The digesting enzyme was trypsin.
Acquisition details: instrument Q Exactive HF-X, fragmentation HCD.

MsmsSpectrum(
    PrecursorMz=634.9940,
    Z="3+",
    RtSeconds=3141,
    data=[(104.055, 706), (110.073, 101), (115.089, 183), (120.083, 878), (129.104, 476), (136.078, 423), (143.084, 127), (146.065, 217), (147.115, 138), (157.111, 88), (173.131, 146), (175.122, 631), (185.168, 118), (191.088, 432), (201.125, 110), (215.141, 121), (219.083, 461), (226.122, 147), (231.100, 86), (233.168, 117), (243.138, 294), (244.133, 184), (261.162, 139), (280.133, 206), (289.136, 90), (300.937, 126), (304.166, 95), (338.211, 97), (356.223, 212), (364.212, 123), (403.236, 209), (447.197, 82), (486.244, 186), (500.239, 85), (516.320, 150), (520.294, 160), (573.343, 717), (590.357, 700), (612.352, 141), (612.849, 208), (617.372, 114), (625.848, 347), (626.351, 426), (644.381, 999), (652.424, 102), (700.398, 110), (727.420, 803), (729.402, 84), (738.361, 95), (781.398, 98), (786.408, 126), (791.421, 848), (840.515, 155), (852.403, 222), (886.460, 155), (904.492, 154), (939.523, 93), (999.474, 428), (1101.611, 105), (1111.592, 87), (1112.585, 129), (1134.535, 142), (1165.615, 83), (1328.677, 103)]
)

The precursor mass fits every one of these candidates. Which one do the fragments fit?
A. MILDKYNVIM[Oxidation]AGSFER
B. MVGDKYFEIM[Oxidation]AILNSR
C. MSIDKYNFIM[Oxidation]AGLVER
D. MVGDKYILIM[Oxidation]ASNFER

The answer is C.

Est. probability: 0.99
Peak assignments:
ion	m/z
immonium M	104.06
immonium F	120.08
immonium Y	136.08
y1-18	157.11
int(SI-28)	173.13
y1	175.12
a2	191.09
int(SI)	201.13
b2	219.08
int(FI-28)	233.17
int(DK)	244.13
int(FI)	261.16
y2	304.17
y3	403.24
b4	447.20
b8^2+	500.24
y4	516.32
y5	573.34
y6	644.38
y7-64	727.42
b6	738.36
y13^2+	786.41
y7	791.42
b7	852.40
y15^2+	886.46
y8	904.49
b8	999.47
y10	1165.62
y11	1328.68